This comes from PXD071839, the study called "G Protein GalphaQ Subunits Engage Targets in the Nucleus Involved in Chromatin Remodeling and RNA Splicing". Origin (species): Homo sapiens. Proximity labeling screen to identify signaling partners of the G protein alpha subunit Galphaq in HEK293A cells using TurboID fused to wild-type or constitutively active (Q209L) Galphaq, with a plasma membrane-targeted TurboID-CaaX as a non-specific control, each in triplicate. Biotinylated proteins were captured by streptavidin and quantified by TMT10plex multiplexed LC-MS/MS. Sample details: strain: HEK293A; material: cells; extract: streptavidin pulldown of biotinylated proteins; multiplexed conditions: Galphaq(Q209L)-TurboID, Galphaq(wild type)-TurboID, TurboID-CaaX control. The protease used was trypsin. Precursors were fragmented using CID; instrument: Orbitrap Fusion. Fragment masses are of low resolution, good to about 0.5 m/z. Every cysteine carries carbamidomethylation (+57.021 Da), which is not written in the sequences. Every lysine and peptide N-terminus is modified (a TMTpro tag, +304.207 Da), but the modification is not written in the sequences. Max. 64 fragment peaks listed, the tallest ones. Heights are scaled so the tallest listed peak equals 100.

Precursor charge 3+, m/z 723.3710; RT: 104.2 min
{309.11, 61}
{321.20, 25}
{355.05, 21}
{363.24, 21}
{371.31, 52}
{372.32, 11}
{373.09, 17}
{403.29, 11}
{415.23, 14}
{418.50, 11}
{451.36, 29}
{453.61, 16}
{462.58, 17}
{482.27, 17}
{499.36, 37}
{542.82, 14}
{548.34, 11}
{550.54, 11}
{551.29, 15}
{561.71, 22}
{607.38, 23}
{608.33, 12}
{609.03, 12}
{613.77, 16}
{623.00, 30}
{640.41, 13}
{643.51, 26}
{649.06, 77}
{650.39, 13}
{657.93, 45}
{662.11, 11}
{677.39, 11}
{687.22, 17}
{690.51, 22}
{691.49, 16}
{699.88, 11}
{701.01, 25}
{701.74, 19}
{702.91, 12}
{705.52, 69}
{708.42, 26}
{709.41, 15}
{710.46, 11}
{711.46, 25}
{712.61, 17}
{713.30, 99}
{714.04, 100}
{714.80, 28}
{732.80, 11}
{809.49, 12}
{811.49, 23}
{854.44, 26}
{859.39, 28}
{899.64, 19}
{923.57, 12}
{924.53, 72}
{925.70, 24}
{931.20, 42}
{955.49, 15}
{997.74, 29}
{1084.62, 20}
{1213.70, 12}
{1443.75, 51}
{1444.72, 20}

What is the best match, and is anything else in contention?
  LEYTICETEPEQPVR: secure

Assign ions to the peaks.
363.24 is y6++ | 371.31 is y3 | 372.32 is y3 isotope | 482.27 is y4-NH3 | 499.36 is y4 | 542.82 is y9++ | 607.38 is b7++ | 623.00 is y10++ | 649.06 is b8-H2O++ | 657.93 is b8++ | 708.42 is y6-NH3 | 709.41 is y6-NH3 isotope | 713.30 is b9-H2O++ | 811.49 is b4 or y13++ | 854.44 is y7 | 899.64 is b12++ | 924.53 is b5 | 925.70 is b5 isotope | 955.49 is y8 | 997.74 is b14++ | 1084.62 is b6 or y9 | 1213.70 is b7 | 1443.75 is b9 | 1444.72 is b9 isotope

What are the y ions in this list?
y3, y4, y6, y7, y8, y9 and y10.